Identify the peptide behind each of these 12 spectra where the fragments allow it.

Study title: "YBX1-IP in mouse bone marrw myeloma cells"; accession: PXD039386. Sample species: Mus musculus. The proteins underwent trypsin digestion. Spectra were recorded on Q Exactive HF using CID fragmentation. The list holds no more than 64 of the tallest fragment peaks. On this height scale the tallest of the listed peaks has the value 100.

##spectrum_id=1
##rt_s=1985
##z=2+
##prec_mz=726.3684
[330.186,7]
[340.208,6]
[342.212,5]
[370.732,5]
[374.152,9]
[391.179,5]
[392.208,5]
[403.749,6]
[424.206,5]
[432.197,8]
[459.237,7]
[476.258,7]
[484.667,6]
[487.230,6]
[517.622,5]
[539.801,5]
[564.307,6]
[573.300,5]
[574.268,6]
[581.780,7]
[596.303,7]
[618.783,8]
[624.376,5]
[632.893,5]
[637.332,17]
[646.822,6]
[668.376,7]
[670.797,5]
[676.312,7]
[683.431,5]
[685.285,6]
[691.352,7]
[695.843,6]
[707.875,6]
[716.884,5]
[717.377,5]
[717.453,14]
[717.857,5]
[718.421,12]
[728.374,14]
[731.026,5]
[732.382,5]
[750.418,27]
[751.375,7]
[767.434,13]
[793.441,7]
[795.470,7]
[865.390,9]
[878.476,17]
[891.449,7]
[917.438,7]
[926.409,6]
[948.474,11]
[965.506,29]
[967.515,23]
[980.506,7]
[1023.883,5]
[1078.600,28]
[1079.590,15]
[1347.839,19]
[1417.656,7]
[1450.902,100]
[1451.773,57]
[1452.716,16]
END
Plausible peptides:
* (+43.01)-AAGMLSQLDLFSR, 35%
Precursor neutral mass: 1450.722 Da
Assigned peaks:
  374.152 b4
  459.237 a5
  487.230 b5
  539.801 y9(2+)
  574.268 b6
  637.332 y5
  717.377 p-H2O(2+)
  717.857 p-NH3(2+)
  750.418 y6
  878.476 y7
  948.474 y8-NH3
  965.506 y8
  1078.600 y9

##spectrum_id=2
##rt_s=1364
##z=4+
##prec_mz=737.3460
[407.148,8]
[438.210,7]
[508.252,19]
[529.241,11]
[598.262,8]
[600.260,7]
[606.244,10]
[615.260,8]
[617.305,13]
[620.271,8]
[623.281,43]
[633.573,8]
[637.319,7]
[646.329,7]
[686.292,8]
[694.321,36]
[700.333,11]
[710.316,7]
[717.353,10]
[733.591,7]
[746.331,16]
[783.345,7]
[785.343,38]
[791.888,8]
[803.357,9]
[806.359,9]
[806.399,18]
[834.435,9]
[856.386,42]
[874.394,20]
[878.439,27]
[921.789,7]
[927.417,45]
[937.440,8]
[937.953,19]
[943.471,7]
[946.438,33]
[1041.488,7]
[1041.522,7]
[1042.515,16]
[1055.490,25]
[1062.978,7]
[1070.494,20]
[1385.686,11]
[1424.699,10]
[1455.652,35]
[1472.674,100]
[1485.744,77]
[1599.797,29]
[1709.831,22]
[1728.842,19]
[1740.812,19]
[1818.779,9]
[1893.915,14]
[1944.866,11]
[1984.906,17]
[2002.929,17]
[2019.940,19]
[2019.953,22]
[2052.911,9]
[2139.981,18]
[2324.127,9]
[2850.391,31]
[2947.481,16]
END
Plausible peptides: not identified
Precursor neutral mass: 2945.355 Da

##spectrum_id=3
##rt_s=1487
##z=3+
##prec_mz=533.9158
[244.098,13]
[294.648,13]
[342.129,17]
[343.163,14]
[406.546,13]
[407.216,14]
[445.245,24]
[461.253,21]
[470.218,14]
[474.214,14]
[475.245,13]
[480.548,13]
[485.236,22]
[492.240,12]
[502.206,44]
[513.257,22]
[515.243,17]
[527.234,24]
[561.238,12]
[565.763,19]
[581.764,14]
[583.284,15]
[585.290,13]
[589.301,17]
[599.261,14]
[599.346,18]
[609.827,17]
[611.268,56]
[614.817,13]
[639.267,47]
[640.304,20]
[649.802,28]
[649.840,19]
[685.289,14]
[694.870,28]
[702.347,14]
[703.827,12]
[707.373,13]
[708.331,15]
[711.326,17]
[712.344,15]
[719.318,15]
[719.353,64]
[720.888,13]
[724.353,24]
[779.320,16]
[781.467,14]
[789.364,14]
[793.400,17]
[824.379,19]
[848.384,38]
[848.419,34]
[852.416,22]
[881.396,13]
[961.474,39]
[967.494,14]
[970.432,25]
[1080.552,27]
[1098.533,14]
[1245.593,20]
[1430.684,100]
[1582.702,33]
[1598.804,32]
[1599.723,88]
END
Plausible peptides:
* WAN(-17.03)FHLENSGWQK, 70%
Precursor neutral mass: 1598.726 Da
Assigned peaks:
  294.648 y5-NH3(2+)
  461.253 y3
  474.214 a4
  502.206 b4
  561.238 b10-H2O(2+)
  639.267 b5
  719.353 y6
  848.384 y7
  881.396 b7
  961.474 y8
  1098.533 y9
  1245.593 y10

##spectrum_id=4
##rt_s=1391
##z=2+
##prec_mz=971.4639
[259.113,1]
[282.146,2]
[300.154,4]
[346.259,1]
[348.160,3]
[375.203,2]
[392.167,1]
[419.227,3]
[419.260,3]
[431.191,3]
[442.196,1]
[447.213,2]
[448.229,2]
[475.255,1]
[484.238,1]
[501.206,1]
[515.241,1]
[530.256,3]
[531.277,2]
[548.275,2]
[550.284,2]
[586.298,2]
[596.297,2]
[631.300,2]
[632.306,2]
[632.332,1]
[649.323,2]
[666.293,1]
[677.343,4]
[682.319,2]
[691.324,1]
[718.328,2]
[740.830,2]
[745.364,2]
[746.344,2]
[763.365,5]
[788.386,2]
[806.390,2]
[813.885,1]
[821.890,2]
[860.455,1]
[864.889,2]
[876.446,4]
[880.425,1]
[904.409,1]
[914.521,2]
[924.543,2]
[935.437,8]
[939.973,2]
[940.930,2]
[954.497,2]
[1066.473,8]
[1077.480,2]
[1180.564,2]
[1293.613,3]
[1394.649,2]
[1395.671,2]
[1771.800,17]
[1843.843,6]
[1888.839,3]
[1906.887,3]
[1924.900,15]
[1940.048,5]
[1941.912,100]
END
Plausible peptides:
* VAEFTTNLMEEEEK(+57.02)SK, 65%
Precursor neutral mass: 1940.913 Da
Assigned peaks:
  282.146 b3-H2O
  300.154 b3
  419.260 y3
  530.256 b5-H2O
  531.277 y4-NH3
  548.275 b5
  631.300 b6-H2O
  649.323 b6
  677.343 y5
  745.364 b7-H2O
  746.344 b7-NH3
  763.365 b7
  788.386 y6-H2O
  806.390 y6
  821.890 y13(2+)
  876.446 b8
  935.437 y7
  1066.473 y8
  1293.613 y10
  1394.649 y11
  1771.800 y14
  1941.912 p

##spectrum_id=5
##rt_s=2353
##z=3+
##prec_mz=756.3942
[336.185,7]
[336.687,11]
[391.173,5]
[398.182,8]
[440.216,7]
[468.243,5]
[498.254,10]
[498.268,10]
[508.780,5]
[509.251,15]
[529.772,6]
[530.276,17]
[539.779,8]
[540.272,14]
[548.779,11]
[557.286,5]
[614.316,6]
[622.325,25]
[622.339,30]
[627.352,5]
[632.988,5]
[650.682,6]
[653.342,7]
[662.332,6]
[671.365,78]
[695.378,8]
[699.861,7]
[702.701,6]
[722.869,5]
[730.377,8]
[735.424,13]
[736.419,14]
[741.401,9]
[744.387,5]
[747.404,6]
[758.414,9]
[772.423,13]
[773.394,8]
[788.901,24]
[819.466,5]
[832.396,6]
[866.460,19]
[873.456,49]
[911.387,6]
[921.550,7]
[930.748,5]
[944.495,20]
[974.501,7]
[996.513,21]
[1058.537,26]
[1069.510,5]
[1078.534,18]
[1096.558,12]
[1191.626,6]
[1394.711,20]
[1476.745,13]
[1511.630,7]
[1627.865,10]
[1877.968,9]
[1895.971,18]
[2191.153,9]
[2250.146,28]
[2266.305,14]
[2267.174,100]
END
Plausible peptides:
* NSLH(+57.02)LLMETLNATTPHYVR, 40%
* (+57.02)-NSLHLLMETLNATTPHYVR, 30%
Precursor neutral mass: 2266.161 Da
Assigned peaks, assuming the first:
  336.185 y5(2+)
  398.182 internal-PHY
  498.254 b8(2+)
  509.251 b4
  529.772 y9(2+)
  539.779 b9-H2O(2+)
  540.272 b9-NH3(2+)
  548.779 b9(2+)
  557.286 y4-NH3
  622.325 b5
  653.342 b11-H2O(2+)
  662.332 b11(2+)
  671.365 y5
  735.424 b6
  772.423 y6
  866.460 b7
  873.456 y7
  944.495 y8
  1058.537 y9
  1078.534 b9-H2O
  1096.558 b9
  1191.626 b10-H2O
  1394.711 b12
  2267.174 p

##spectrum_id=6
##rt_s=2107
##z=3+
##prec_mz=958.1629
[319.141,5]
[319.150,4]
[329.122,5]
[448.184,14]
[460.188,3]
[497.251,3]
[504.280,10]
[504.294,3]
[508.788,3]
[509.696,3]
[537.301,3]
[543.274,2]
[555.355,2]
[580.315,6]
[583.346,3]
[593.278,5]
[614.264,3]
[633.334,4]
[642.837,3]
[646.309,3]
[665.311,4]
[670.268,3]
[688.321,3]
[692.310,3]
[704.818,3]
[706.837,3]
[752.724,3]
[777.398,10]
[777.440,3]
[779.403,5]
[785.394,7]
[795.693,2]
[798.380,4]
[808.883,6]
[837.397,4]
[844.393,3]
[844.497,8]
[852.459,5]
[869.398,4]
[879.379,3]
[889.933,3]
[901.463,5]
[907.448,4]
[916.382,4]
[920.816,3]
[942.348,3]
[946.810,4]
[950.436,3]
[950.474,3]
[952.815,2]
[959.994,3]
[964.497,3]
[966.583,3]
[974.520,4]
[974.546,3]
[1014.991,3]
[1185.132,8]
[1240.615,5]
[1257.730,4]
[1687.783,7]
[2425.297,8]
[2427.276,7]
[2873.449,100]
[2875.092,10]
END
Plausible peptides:
* NGFEPASLKEEVGEEAIVELVENGK(+57.02)K, 20%
* NGFEPASLKEEVGEEAIVELVE(+57.02)NGKK, 15%
Precursor neutral mass: 2871.467 Da
Assigned peaks, assuming the first:
  319.141 b3
  448.184 b4
  593.278 b11-NH3(2+)
  798.380 b8-H2O
  808.883 b15(2+)
  844.393 b16(2+)
  844.497 y7
  950.474 b18(2+)
  1014.991 b19(2+)
  1687.783 b16
  2425.297 y22

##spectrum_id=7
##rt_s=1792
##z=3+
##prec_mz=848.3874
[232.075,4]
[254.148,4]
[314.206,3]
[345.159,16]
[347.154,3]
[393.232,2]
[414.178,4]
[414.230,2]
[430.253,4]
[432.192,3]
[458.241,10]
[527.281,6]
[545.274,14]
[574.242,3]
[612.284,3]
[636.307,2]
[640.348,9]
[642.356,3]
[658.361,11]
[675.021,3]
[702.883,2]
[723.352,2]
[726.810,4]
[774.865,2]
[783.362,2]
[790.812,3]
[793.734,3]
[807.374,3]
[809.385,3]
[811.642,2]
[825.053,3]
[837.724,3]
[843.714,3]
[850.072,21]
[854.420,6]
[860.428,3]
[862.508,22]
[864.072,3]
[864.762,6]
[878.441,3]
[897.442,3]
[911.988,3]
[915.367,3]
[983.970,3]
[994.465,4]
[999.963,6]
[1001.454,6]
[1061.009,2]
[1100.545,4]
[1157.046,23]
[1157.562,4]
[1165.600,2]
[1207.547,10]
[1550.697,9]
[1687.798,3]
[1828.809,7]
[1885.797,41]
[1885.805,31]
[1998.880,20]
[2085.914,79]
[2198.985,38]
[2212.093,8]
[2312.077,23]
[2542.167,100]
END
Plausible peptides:
* AC(+57.02)LISLGYDVEN(+0.98)DRQGDAEFNR, 85%
Chemical formula: C106H163N31O40S; Monoisotopic mass: 2542.1394 Da; Bond coverage: 9 of 21; Species: Mus musculus; Precursor neutral mass: 2542.140 Da
Assigned peaks:
  232.075 b2
  314.206 internal-LIS
  345.159 b3
  458.241 b4
  545.274 b5
  636.307 y5
  640.348 b6-H2O
  658.361 b6
  860.428 b8-H2O
  878.441 b8
  1207.547 y10
  1550.697 y13
  1885.797 y16
  1998.880 y17
  2085.914 y18
  2198.985 y19
  2312.077 y20

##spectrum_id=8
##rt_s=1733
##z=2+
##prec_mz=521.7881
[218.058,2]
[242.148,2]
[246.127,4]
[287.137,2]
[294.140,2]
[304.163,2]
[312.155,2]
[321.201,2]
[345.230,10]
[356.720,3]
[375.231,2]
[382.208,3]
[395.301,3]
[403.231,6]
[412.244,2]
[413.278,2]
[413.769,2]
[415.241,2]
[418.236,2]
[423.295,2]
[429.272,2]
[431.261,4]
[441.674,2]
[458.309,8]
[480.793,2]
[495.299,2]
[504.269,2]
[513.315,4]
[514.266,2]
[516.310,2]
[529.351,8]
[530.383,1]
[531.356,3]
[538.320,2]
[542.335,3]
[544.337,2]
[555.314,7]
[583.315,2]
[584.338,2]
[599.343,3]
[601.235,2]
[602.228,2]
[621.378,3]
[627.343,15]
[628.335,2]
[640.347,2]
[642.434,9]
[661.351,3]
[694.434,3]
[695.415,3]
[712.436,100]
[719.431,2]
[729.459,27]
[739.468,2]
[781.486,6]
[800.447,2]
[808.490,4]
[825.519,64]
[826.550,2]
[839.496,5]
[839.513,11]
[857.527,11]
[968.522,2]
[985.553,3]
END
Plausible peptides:
* GC(+57.02)ILT(-18.01)LVER, 90%
Chemical formula: C45H79N13O13S; Monoisotopic mass: 1041.5641 Da; Bond coverage: 7 of 8; Species: Mus musculus; Precursor neutral mass: 1041.562 Da
Assigned peaks:
  218.058 b2
  287.137 y2-NH3
  304.163 y2
  356.720 y6(2+)
  403.231 y3
  423.295 internal-ILT(-18.01)L
  516.310 y4
  599.343 y5
  640.347 b6
  694.434 y6-H2O
  695.415 y6-NH3
  712.436 y6
  808.490 y7-NH3
  825.519 y7
  968.522 y8-NH3
  985.553 y8

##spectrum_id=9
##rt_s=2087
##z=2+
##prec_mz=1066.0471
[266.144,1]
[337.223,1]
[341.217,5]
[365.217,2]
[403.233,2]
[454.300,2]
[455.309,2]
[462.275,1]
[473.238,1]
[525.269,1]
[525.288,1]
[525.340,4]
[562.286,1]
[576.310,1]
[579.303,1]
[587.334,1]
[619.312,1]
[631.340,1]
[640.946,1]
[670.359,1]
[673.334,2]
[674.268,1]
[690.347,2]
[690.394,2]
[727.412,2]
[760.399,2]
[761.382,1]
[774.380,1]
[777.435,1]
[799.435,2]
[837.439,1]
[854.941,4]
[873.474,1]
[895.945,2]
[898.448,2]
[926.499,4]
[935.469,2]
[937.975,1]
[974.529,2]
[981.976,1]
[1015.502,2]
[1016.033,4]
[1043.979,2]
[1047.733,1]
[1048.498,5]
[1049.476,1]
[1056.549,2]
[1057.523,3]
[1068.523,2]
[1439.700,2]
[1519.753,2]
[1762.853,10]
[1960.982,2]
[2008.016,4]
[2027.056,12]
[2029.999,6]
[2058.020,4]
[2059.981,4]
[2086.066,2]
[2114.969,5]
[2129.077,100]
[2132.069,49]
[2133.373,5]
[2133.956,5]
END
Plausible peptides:
* (+57.02)-AVLLASDAQAC(+57.02)TLEEVVER, 35%
Precursor neutral mass: 2130.080 Da
Assigned peaks:
  341.217 b3
  403.233 y3
  454.300 b4
  525.340 b5
  631.340 y5
  727.412 b7
  760.399 y6
  873.474 y7
  895.945 y16(2+)
  926.499 b9
  974.529 y8
  1057.523 p-NH3(2+)

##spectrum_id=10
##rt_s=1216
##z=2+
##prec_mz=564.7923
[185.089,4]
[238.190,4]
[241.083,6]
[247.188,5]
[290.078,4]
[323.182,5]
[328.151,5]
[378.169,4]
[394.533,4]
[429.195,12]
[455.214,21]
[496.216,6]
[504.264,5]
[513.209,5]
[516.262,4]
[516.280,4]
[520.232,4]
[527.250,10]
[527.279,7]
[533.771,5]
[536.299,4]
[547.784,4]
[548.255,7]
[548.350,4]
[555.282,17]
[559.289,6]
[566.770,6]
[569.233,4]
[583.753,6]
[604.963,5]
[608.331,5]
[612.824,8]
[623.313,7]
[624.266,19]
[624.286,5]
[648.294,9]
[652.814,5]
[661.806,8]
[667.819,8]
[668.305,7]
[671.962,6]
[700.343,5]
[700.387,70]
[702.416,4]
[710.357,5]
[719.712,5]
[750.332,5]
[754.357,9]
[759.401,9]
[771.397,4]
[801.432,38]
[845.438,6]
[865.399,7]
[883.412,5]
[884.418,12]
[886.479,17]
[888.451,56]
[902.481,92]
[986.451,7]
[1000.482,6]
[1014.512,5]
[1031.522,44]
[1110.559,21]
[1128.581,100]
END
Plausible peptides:
* PETTPVEEVK, 99%
Chemical formula: C49H81N11O19; Monoisotopic mass: 1127.5710 Da; Bond coverage: 7 of 9; Species: Mus musculus; Precursor neutral mass: 1127.570 Da; Peptide ends: one end was not made by the enzyme
Assigned peaks:
  328.151 b3
  429.195 b4
  455.214 internal-PVEE
  504.264 y4
  516.262 y9(2+)
  700.387 y6
  754.357 b7
  801.432 y7
  865.399 b8-H2O
  883.412 b8
  902.481 y8
  1031.522 y9
  1128.581 p

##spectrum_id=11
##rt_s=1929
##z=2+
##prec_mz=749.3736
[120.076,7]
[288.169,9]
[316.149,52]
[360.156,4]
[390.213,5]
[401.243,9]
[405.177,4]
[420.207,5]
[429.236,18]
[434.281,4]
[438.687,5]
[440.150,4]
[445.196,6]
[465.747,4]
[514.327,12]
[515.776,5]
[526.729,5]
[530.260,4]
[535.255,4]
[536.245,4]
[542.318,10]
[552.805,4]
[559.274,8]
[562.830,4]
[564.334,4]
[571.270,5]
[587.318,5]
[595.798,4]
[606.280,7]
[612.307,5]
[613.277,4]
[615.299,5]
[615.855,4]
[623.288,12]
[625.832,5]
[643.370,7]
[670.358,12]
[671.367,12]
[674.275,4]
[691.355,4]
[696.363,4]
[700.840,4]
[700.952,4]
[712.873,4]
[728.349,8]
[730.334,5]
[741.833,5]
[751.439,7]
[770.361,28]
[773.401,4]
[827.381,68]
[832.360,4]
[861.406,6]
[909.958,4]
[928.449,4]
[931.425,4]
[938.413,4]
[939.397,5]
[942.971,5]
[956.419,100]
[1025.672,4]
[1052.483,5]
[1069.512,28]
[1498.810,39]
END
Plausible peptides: not identified
Precursor neutral mass: 1496.733 Da

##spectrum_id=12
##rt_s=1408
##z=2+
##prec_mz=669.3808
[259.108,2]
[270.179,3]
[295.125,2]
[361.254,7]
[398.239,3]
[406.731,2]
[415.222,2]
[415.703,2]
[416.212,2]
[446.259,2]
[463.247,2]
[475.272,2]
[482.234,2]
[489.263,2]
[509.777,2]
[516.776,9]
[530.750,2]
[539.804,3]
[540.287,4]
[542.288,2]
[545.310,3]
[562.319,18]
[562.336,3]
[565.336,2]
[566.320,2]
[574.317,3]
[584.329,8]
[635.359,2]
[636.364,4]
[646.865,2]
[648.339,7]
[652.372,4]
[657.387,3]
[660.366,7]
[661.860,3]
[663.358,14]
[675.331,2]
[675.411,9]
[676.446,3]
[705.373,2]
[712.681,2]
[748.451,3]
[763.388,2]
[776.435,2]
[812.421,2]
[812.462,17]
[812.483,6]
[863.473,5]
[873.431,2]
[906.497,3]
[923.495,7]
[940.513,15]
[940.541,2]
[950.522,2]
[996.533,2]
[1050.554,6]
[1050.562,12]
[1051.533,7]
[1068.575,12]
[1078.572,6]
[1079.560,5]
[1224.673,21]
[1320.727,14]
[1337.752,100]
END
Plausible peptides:
* LGVQQHLSNTLK, 99%
Chemical formula: C58H100N18O18; Monoisotopic mass: 1336.7463 Da; Bond coverage: 10 of 11; Species: Mus musculus; Precursor neutral mass: 1336.747 Da; Peptide ends: one end was not made by the enzyme
Assigned peaks:
  270.179 b3
  398.239 b4
  406.731 y7(2+)
  416.212 internal-LSNT
  489.263 b9(2+)
  562.319 y5
  584.329 y10(2+)
  635.359 a6
  657.387 y6-H2O
  660.366 p-H2O(2+)
  663.358 b6
  675.411 y6
  748.451 a7
  776.435 b7
  812.462 y7
  863.473 b8
  923.495 y8-NH3
  940.513 y8
  1050.562 y9-H2O
  1051.533 y9-NH3
  1068.575 y9
  1078.572 b10
  1224.673 y11
  1337.752 p